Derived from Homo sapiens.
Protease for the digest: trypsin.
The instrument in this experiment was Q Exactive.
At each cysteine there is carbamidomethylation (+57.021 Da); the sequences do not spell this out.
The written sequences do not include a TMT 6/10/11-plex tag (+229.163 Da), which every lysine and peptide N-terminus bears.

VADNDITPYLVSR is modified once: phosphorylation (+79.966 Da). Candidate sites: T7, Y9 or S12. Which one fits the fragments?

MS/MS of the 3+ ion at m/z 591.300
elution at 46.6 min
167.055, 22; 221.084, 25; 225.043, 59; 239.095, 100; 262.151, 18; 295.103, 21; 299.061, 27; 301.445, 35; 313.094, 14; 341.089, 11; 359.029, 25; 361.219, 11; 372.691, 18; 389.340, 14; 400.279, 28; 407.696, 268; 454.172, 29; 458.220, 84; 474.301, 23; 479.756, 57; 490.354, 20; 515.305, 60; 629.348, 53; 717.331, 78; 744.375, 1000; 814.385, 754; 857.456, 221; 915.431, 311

Evidence: y6²⁺ at 407.696, y5 at 717.331 and y6 at 814.385. Fits Y9. Does not fit T7. Y9 accounts for y2 at 262.151, y3 at 361.219 and y4 at 474.301, which S12 cannot do. Site assignment: Y9 (VADNDITPY(ph)LVSR).

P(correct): 0.99
Peak identities:
* 744.38 = b5
* 814.39 = y6
* 915.43 = y7
* 407.70 = y6²⁺
* 857.46 = b6
* 458.22 = y7²⁺
* 717.33 = y5
* 515.31 = b3
* 629.35 = b4
* 454.17 = internal PY(ph)L
* 400.28 = b2
* 474.30 = y4
* 262.15 = y2
* 313.09 = internal PY(ph)-CO
* 341.09 = internal PY(ph)
* 361.22 = y3